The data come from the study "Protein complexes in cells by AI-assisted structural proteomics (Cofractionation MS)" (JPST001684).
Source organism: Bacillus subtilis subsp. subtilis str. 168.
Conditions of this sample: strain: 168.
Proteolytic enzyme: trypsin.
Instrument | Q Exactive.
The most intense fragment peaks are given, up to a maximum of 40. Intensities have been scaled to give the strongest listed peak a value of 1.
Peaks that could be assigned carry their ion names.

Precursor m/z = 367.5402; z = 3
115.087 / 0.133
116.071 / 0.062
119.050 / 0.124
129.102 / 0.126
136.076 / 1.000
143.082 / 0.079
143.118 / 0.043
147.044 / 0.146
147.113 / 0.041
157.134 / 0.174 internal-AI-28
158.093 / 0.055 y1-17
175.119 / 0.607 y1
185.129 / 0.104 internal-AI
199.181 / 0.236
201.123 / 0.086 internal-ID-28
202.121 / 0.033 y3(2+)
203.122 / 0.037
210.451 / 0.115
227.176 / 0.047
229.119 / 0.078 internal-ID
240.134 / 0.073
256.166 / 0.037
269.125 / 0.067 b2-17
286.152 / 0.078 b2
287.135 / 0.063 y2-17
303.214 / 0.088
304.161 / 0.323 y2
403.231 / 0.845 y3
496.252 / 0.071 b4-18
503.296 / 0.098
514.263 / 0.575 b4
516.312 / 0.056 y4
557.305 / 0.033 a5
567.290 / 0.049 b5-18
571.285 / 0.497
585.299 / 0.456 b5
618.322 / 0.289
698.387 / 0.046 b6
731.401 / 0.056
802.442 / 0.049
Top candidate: ERIDAIVER (prob. 99%)
PTMs: none
Theoretical neutral mass: 1099.5986 Da
Mass error: +0.2 ppm
Explained intensity: 53%
From protein: Malate dehydrogenase (mdh, P49814)
Protein's organism: Bacillus subtilis
Measured neutral mass: 1099.599 Da
Stretches of unproven order: E1-R2, I3-D4